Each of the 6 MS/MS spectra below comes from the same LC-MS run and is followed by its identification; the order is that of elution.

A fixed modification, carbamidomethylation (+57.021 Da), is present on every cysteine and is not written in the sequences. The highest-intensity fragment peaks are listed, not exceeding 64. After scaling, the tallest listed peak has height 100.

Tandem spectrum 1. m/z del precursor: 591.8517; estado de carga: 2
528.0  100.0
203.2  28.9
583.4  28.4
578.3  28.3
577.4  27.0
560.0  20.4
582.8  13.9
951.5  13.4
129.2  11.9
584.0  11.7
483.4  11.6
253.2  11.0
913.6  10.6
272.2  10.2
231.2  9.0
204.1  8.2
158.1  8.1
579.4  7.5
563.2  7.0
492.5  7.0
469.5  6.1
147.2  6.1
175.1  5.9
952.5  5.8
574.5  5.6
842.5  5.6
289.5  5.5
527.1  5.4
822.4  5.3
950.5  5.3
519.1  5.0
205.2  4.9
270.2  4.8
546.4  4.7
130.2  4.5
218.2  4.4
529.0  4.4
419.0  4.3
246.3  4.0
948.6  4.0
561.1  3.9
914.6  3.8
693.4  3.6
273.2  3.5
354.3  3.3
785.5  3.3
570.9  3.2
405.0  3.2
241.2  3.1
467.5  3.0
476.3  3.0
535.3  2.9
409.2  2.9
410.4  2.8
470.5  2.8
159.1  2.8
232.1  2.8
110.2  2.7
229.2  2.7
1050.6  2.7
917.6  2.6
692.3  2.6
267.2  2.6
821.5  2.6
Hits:
#1 LRAPLREEAK | high, 99%
Elemental formula: C51H91N17O15
Calculated monoisotopic mass: 1181.6881 Da
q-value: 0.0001
Protein's organism: Escherichia coli
Fragment matches:
528.0  100.0 (?)
203.2  28.9 (?)
583.4  28.4 (?)
578.3  28.3 (?)
577.4  27.0 (?)
560.0  20.4 (?)
582.8  13.9 (precursor-H2O++)
951.5  13.4 (?)
129.2  11.9 (y1-H2O+)
584.0  11.7 (?)
483.4  11.6 (b8++)
253.2  11.0 (b2-NH3+)
913.6  10.6 (y8+)
272.2  10.2 (?)
231.2  9.0 (?)
204.1  8.2 (?)
158.1  8.1 (?)
579.4  7.5 (?)
563.2  7.0 (?)
492.5  7.0 (?)
469.5  6.1 (?)
147.2  6.1 (y1+)
175.1  5.9 (?)
952.5  5.8 (?)
574.5  5.6 (?)
842.5  5.6 (y7+)
289.5  5.5 (?)
527.1  5.4 (?)
822.4  5.3 (?)
950.5  5.3 (?)
519.1  5.0 (?)
205.2  4.9 (?)
270.2  4.8 (b2+)
546.4  4.7 (?)
130.2  4.5 (?)
218.2  4.4 (y2+)
529.0  4.4 (?)
419.0  4.3 (?)
246.3  4.0 (?)
948.6  4.0 (b8-NH3+)
561.1  3.9 (?)
914.6  3.8 (y8+ iso1)
693.4  3.6 (?)
273.2  3.5 (?)
354.3  3.3 (?)
785.5  3.3 (?)
570.9  3.2 (?)
405.0  3.2 (?)
241.2  3.1 (?)
467.5  3.0 (?)
476.3  3.0 (y4+)
535.3  2.9 (?)
409.2  2.9 (?)
410.4  2.8 (?)
470.5  2.8 (?)
159.1  2.8 (?)
232.1  2.8 (?)
110.2  2.7 (?)
229.2  2.7 (?)
1050.6  2.7 (?)
917.6  2.6 (?)
692.3  2.6 (?)
267.2  2.6 (?)
821.5  2.6 (?)

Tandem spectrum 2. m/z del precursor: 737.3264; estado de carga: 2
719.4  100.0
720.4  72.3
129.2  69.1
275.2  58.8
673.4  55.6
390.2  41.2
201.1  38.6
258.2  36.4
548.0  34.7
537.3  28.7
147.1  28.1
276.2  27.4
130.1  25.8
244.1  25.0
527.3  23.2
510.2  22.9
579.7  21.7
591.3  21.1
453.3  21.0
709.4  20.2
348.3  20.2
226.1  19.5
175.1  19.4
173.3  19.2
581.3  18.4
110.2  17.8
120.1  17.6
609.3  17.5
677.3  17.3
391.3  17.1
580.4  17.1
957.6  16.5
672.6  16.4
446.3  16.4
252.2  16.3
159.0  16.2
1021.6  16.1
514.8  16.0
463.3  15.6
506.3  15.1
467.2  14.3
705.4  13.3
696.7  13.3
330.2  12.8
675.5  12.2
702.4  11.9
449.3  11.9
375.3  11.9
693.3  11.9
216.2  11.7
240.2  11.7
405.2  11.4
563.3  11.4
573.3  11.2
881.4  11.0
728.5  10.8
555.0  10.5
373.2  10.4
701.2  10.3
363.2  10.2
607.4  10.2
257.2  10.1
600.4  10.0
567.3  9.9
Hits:
#1 WEHNQDAM[+15.9949]AVEK | high, 99%
Elemental formula: C62H92N18O22S
Calculated monoisotopic mass: 1472.6354 Da
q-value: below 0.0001
Protein's organism: Escherichia coli
Fragment matches:
719.4  100.0 (?)
720.4  72.3 (?)
129.2  69.1 (y1-H2O+)
275.2  58.8 (?)
673.4  55.6 (?)
390.2  41.2 (y7++)
201.1  38.6 (?)
258.2  36.4 (y2-H2O+)
548.0  34.7 (?)
537.3  28.7 (?)
147.1  28.1 (y1+)
276.2  27.4 (?)
130.1  25.8 (?)
244.1  25.0 (?)
527.3  23.2 (?)
510.2  22.9 (?)
579.7  21.7 (?)
591.3  21.1 (?)
453.3  21.0 (b3+)
709.4  20.2 (?)
348.3  20.2 (?)
226.1  19.5 (?)
175.1  19.4 (?)
173.3  19.2 (?)
581.3  18.4 (?)
110.2  17.8 (imm H)
120.1  17.6 (?)
609.3  17.5 (?)
677.3  17.3 (b5-H2O+)
391.3  17.1 (?)
580.4  17.1 (?)
957.6  16.5 (?)
672.6  16.4 (?)
446.3  16.4 (y4+)
252.2  16.3 (?)
159.0  16.2 (?)
1021.6  16.1 (y9+)
514.8  16.0 (?)
463.3  15.6 (?)
506.3  15.1 (?)
467.2  14.3 (?)
705.4  13.3 (?)
696.7  13.3 (?)
330.2  12.8 (?)
675.5  12.2 (?)
702.4  11.9 (?)
449.3  11.9 (?)
375.3  11.9 (y3+)
693.3  11.9 (?)
216.2  11.7 (?)
240.2  11.7 (?)
405.2  11.4 (?)
563.3  11.4 (?)
573.3  11.2 (?)
881.4  11.0 (b7+)
728.5  10.8 (precursor-H2O++)
555.0  10.5 (?)
373.2  10.4 (?)
701.2  10.3 (?)
363.2  10.2 (?)
607.4  10.2 (?)
257.2  10.1 (?)
600.4  10.0 (?)
567.3  9.9 (b4+)

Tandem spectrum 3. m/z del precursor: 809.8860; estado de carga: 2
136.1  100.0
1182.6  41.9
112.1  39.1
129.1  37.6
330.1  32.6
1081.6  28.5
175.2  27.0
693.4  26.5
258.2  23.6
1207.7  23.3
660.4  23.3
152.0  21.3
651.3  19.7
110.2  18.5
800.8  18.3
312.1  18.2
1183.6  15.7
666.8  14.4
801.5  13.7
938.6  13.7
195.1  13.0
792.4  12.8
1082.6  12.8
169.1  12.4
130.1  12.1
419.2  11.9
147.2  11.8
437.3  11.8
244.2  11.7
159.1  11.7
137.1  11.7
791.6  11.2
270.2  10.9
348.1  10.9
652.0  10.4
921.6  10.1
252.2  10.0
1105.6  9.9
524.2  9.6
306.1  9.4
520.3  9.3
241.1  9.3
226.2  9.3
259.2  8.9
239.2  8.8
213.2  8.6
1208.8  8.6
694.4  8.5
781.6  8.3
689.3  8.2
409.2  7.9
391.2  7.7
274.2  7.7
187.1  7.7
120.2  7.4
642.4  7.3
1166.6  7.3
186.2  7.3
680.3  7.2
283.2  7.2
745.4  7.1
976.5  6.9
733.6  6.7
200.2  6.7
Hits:
#1 EGIHTCLDTNGFVR | high, 99%
Elemental formula: C68H107N21O23S
Calculated monoisotopic mass: 1617.7569 Da
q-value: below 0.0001
Protein's organism: Escherichia coli
Fragment matches:
136.1  100.0 (?)
1182.6  41.9 (y10+)
112.1  39.1 (?)
129.1  37.6 (?)
330.1  32.6 (?)
1081.6  28.5 (y9+)
175.2  27.0 (y1+)
693.4  26.5 (y6+)
258.2  23.6 (?)
1207.7  23.3 (?)
660.4  23.3 (y11++)
152.0  21.3 (?)
651.3  19.7 (?)
110.2  18.5 (imm H)
800.8  18.3 (precursor-H2O++)
312.1  18.2 (?)
1183.6  15.7 (y10+ iso1)
666.8  14.4 (?)
801.5  13.7 (?)
938.6  13.7 (?)
195.1  13.0 (?)
792.4  12.8 (?)
1082.6  12.8 (y9+ iso1)
169.1  12.4 (b2-H2O+)
130.1  12.1 (?)
419.2  11.9 (b4-H2O+)
147.2  11.8 (?)
437.3  11.8 (b4+)
244.2  11.7 (?)
159.1  11.7 (a2+)
137.1  11.7 (?)
791.6  11.2 (?)
270.2  10.9 (?)
348.1  10.9 (?)
652.0  10.4 (?)
921.6  10.1 (y8+)
252.2  10.0 (?)
1105.6  9.9 (?)
524.2  9.6 (?)
306.1  9.4 (?)
520.3  9.3 (b5-H2O+)
241.1  9.3 (?)
226.2  9.3 (?)
259.2  8.9 (?)
239.2  8.8 (?)
213.2  8.6 (?)
1208.8  8.6 (?)
694.4  8.5 (y6+ iso1)
781.6  8.3 (?)
689.3  8.2 (?)
409.2  7.9 (a4+)
391.2  7.7 (?)
274.2  7.7 (y2+)
187.1  7.7 (b2+)
120.2  7.4 (imm F)
642.4  7.3 (?)
1166.6  7.3 (?)
186.2  7.3 (?)
680.3  7.2 (b6-H2O+)
283.2  7.2 (b3-NH3+)
745.4  7.1 (y13++)
976.5  6.9 (?)
733.6  6.7 (?)
200.2  6.7 (?)

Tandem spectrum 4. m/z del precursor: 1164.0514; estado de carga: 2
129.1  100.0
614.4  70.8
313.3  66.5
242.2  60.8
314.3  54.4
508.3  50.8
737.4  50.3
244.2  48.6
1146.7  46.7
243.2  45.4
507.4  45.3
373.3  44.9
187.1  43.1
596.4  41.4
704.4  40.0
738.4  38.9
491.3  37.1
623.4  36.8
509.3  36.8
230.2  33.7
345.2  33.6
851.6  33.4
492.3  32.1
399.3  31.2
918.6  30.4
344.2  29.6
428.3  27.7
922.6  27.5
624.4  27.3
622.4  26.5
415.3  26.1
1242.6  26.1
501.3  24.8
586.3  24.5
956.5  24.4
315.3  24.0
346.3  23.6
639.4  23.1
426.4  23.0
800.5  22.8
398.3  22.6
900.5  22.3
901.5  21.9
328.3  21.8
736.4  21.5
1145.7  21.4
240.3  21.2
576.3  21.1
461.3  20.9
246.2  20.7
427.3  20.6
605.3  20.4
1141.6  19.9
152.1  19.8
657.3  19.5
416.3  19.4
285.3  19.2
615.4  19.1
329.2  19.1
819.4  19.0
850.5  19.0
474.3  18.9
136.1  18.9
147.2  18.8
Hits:
#1 DAGEKLWDAVTGQHDKDDQAK | high, 99%
Elemental formula: C98H151N29O37
Calculated monoisotopic mass: 2326.0826 Da
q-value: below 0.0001
Protein's organism: Escherichia coli
Fragment matches:
129.1  100.0 (y1-H2O+)
614.4  70.8 (b6+)
313.3  66.5 (?)
242.2  60.8 (?)
314.3  54.4 (?)
508.3  50.8 (?)
737.4  50.3 (?)
244.2  48.6 (b3+)
1146.7  46.7 (?)
243.2  45.4 (?)
507.4  45.3 (?)
373.3  44.9 (b4+)
187.1  43.1 (b2+)
596.4  41.4 (b6-H2O+)
704.4  40.0 (y6+)
738.4  38.9 (?)
491.3  37.1 (?)
623.4  36.8 (?)
509.3  36.8 (?)
230.2  33.7 (?)
345.2  33.6 (a4+)
851.6  33.4 (?)
492.3  32.1 (?)
399.3  31.2 (?)
918.6  30.4 (?)
344.2  29.6 (?)
428.3  27.7 (?)
922.6  27.5 (?)
624.4  27.3 (?)
622.4  26.5 (?)
415.3  26.1 (?)
1242.6  26.1 (y11+)
501.3  24.8 (b5+)
586.3  24.5 (a6+)
956.5  24.4 (y8+)
315.3  24.0 (?)
346.3  23.6 (y3+)
639.4  23.1 (?)
426.4  23.0 (?)
800.5  22.8 (b7+)
398.3  22.6 (?)
900.5  22.3 (?)
901.5  21.9 (?)
328.3  21.8 (y3-H2O+)
736.4  21.5 (?)
1145.7  21.4 (?)
240.3  21.2 (?)
576.3  21.1 (y5+)
461.3  20.9 (y4+)
246.2  20.7 (?)
427.3  20.6 (?)
605.3  20.4 (?)
1141.6  19.9 (y10+)
152.1  19.8 (?)
657.3  19.5 (?)
416.3  19.4 (?)
285.3  19.2 (?)
615.4  19.1 (b6+ iso1)
329.2  19.1 (?)
819.4  19.0 (y7+)
850.5  19.0 (?)
474.3  18.9 (?)
136.1  18.9 (?)
147.2  18.8 (y1+)

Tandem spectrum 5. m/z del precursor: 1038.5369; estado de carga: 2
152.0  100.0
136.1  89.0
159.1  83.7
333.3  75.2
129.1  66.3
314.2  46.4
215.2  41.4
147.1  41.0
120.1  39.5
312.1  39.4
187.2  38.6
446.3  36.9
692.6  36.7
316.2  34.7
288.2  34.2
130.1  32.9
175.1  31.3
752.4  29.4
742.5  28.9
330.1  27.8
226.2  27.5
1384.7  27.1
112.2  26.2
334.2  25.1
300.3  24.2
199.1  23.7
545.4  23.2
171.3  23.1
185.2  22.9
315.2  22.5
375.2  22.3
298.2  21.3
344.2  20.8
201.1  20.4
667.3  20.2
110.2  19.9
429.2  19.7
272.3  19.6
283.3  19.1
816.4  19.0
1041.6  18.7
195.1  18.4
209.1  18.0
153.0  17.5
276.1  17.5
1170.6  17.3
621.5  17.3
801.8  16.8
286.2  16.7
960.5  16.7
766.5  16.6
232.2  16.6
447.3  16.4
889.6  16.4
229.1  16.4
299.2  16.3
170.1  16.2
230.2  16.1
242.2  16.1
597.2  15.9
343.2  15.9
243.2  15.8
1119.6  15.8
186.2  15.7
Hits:
#1 VDVVDDKRNPMDFVLWK | high, 99%
Elemental formula: C94H146N24O27S
Calculated monoisotopic mass: 2075.0510 Da
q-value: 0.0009
Protein's organism: Escherichia coli
Fragment matches:
152.0  100.0 (?)
136.1  89.0 (?)
159.1  83.7 (imm W)
333.3  75.2 (y2+)
129.1  66.3 (y1-H2O+)
314.2  46.4 (b3+)
215.2  41.4 (b2+)
147.1  41.0 (y1+)
120.1  39.5 (imm F)
312.1  39.4 (?)
187.2  38.6 (a2+)
446.3  36.9 (y3+)
692.6  36.7 (y5+)
316.2  34.7 (y2-NH3+)
288.2  34.2 (?)
130.1  32.9 (?)
175.1  31.3 (?)
752.4  29.4 (?)
742.5  28.9 (?)
330.1  27.8 (?)
226.2  27.5 (?)
1384.7  27.1 (b12+)
112.2  26.2 (?)
334.2  25.1 (?)
300.3  24.2 (?)
199.1  23.7 (?)
545.4  23.2 (y4+)
171.3  23.1 (?)
185.2  22.9 (?)
315.2  22.5 (?)
375.2  22.3 (?)
298.2  21.3 (?)
344.2  20.8 (?)
201.1  20.4 (?)
667.3  20.2 (?)
110.2  19.9 (?)
429.2  19.7 (y3-NH3+)
272.3  19.6 (?)
283.3  19.1 (?)
816.4  19.0 (?)
1041.6  18.7 (b9+)
195.1  18.4 (?)
209.1  18.0 (?)
153.0  17.5 (?)
276.1  17.5 (?)
1170.6  17.3 (?)
621.5  17.3 (?)
801.8  16.8 (?)
286.2  16.7 (a3+)
960.5  16.7 (?)
766.5  16.6 (?)
232.2  16.6 (?)
447.3  16.4 (?)
889.6  16.4 (?)
229.1  16.4 (?)
299.2  16.3 (?)
170.1  16.2 (?)
230.2  16.1 (?)
242.2  16.1 (?)
597.2  15.9 (?)
343.2  15.9 (?)
243.2  15.8 (?)
1119.6  15.8 (?)
186.2  15.7 (?)

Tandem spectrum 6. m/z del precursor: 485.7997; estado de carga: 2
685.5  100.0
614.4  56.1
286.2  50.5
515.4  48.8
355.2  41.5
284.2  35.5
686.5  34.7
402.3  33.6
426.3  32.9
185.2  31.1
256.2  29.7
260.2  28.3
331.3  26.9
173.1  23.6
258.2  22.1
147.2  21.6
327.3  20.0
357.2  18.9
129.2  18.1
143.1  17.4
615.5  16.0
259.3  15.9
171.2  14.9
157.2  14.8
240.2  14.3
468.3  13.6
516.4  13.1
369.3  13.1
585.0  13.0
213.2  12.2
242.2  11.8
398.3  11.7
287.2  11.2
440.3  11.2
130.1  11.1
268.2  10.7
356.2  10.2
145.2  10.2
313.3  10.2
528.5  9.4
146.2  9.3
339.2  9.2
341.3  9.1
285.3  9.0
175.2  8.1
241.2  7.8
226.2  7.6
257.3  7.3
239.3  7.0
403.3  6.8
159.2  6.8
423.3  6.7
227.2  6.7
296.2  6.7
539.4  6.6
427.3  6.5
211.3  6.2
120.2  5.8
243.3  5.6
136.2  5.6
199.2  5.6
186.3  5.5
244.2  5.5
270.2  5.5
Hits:
#1 DGLAVLAALK | high, 99%
Elemental formula: C44H79N11O13
Calculated monoisotopic mass: 969.5859 Da
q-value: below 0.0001
Protein's organism: Escherichia coli
Fragment matches:
685.5  100.0 (y7+)
614.4  56.1 (y6+)
286.2  50.5 (b3+)
515.4  48.8 (y5+)
355.2  41.5 (?)
284.2  35.5 (?)
686.5  34.7 (y7+ iso1)
402.3  33.6 (y4+)
426.3  32.9 (?)
185.2  31.1 (?)
256.2  29.7 (?)
260.2  28.3 (y2+)
331.3  26.9 (y3+)
173.1  23.6 (b2+)
258.2  22.1 (a3+ or y5++)
147.2  21.6 (y1+)
327.3  20.0 (?)
357.2  18.9 (b4+)
129.2  18.1 (y1-H2O+)
143.1  17.4 (?)
615.5  16.0 (y6+ iso1)
259.3  15.9 (?)
171.2  14.9 (?)
157.2  14.8 (?)
240.2  14.3 (?)
468.3  13.6 (?)
516.4  13.1 (y5+ iso1)
369.3  13.1 (?)
585.0  13.0 (?)
213.2  12.2 (?)
242.2  11.8 (y2-H2O+)
398.3  11.7 (?)
287.2  11.2 (?)
440.3  11.2 (?)
130.1  11.1 (?)
268.2  10.7 (b3-H2O+)
356.2  10.2 (?)
145.2  10.2 (a2+)
313.3  10.2 (y3-H2O+)
528.5  9.4 (?)
146.2  9.3 (?)
339.2  9.2 (b4-H2O+)
341.3  9.1 (?)
285.3  9.0 (?)
175.2  8.1 (?)
241.2  7.8 (?)
226.2  7.6 (?)
257.3  7.3 (?)
239.3  7.0 (?)
403.3  6.8 (y4+ iso1)
159.2  6.8 (?)
423.3  6.7 (?)
227.2  6.7 (?)
296.2  6.7 (?)
539.4  6.6 (?)
427.3  6.5 (?)
211.3  6.2 (?)
120.2  5.8 (?)
243.3  5.6 (?)
136.2  5.6 (?)
199.2  5.6 (?)
186.3  5.5 (?)
244.2  5.5 (?)
270.2  5.5 (?)

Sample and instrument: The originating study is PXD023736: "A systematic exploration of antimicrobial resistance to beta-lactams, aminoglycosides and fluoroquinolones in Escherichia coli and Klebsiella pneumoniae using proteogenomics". Origin (species): Escherichia coli. Clinical Escherichia coli and Klebsiella pneumoniae isolates were profiled by whole genome sequencing, broth microdilution susceptibility testing and shotgun proteomics to see which antimicrobial resistance proteins can be detected by LC-MS/MS and explain resistance to beta-lactams, aminoglycosides and fluoroquinolones. Protein abundances, including porins, were compared between resistant and susceptible isolates. The proteins underwent trypsin digestion. Fragmentation was carried out by HCD, with Orbitrap Fusion Lumos as the instrument. Fragment tolerance: 0.5 m/z.